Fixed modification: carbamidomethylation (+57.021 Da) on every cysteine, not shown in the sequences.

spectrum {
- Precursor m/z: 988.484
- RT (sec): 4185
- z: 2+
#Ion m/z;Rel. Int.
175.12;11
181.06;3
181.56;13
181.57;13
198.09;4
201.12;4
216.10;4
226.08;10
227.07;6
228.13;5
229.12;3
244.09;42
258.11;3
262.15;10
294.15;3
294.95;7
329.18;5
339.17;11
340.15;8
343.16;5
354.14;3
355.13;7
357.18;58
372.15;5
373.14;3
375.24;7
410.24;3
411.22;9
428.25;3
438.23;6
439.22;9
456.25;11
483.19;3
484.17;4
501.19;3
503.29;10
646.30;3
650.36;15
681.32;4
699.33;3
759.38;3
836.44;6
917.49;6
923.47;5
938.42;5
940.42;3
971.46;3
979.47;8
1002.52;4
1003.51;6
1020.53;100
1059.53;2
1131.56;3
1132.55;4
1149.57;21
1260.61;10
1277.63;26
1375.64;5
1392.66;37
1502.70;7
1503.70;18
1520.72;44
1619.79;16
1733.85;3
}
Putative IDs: {"QDLVQDQEPSWFQLSR": "99%"}
Formula: C87H130N24O29
Calculated mass: 1974.9436 Da
Matched intensity: 88%
Bond coverage: 14 of 15
Protein's organism: Saccharomyces cerevisiae
Measured neutral mass: 1974.953 Da
Stretches of unproven order: Q1-D2
Peak identities:
175.12	y(1)
201.12	internal LS
216.10	a(2)
226.08	b(2)-H2O
227.07	b(2)-NH3
228.13	internal VQ
229.12	internal DL
244.09	b(2)
258.11	internal QE
262.15	y(2)
329.18	a(3)
339.17	b(3)-H2O
340.15	b(3)-NH3
343.16	internal VQD
355.13	internal DQE-H2O
357.18	b(3)
372.15	internal QDQ
373.14	internal DQE
375.24	y(3)
428.25	a(4)
438.23	b(4)-H2O
439.22	b(4)-NH3
456.25	b(4)
501.19	internal QDQE
503.29	y(4)
646.30	internal PSWFQ
650.36	y(5)
681.32	b(6)-H2O
699.33	b(6)
759.38	internal PSWFQL
836.44	y(6)
923.47	y(7)
938.42	b(8)-H2O
979.47	precursor-H2O++
1002.52	y(8)-H2O
1003.51	y(8)-NH3
1020.53	y(8)
1131.56	y(9)-H2O
1132.55	y(9)-H2O M+1
1149.57	y(9)
1260.61	y(10)-NH3
1277.63	y(10)
1392.66	y(11)
1502.70	y(12)-H2O
1503.70	y(12)-NH3
1520.72	y(12)
1619.79	y(13)

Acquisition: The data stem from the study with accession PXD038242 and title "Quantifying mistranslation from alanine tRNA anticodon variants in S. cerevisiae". Organism: Saccharomyces cerevisiae. Experimental condition: material: cells; medium: medium lacking leucine and uracil. The protease used was trypsin. The instrument was Orbitrap Eclipse, and the fragmentation method was HCD.